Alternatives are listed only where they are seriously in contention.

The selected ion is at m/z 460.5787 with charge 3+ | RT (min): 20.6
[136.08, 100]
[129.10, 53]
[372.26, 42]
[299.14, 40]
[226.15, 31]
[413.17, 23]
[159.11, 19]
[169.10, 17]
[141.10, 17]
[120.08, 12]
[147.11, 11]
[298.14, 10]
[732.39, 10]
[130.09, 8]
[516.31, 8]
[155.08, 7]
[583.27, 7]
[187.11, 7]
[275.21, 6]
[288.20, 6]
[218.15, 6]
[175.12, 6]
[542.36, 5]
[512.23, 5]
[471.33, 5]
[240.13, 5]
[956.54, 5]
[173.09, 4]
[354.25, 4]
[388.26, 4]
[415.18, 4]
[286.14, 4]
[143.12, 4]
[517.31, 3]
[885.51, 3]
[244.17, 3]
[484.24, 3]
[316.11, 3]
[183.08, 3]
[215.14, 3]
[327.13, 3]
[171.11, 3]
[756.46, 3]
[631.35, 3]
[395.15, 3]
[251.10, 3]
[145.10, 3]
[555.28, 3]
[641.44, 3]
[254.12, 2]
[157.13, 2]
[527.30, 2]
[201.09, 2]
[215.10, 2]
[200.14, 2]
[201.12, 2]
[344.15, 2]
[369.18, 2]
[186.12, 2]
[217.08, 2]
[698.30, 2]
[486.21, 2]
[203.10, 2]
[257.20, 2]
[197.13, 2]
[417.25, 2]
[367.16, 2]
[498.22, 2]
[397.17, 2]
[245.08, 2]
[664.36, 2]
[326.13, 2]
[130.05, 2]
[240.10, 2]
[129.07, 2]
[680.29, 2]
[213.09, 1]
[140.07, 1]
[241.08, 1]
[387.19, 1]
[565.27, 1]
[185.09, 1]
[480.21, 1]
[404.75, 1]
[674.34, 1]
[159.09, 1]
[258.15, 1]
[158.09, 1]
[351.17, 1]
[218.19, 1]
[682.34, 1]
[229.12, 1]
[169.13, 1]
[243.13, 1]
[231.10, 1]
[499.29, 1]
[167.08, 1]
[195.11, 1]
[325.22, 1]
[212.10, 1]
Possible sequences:
- YYPAEDVAVPKK [0.99]
Modifications: none
Calculated monoisotopic mass: 1378.7133 Da
Mass error: +0.7 ppm
Intensity explained: 57%
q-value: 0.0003
Protein match: 60S ribosomal protein L6 (AA0117_g6467, A0A177DLR6)
Residues the ladder does not order: none
Assigned peaks: 129.10 y1-H2O+ | 130.09 y1-NH3+ | 136.08 immonium Y | 147.11 y1+ | 257.20 y2-H2O+ | 275.21 y2+ | 286.14 internal-DVA | 298.14 internal-PAE | 299.14 a2+ | 316.11 internal-AED | 325.22 internal-VPK | 326.13 internal-EDV-H2O | 327.13 b2+ | 344.15 internal-EDV | 354.25 y3-H2O+ | 372.26 y3+ | 413.17 internal-PAED | 415.18 internal-AEDV | 471.33 y4+ | 512.23 internal-PAEDV | 527.30 y10++ | 542.36 y5+ | 583.27 internal-PAEDVA | 641.44 y6+ | 756.46 y7+ | 885.51 y8+ | 956.54 y9+

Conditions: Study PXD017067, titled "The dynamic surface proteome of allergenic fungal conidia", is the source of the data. Conditions of this sample: organism: Alternaria alternata; material: resting conidia. Enzyme used for proteolysis: trypsin. Instrument for these spectra: Q Exactive.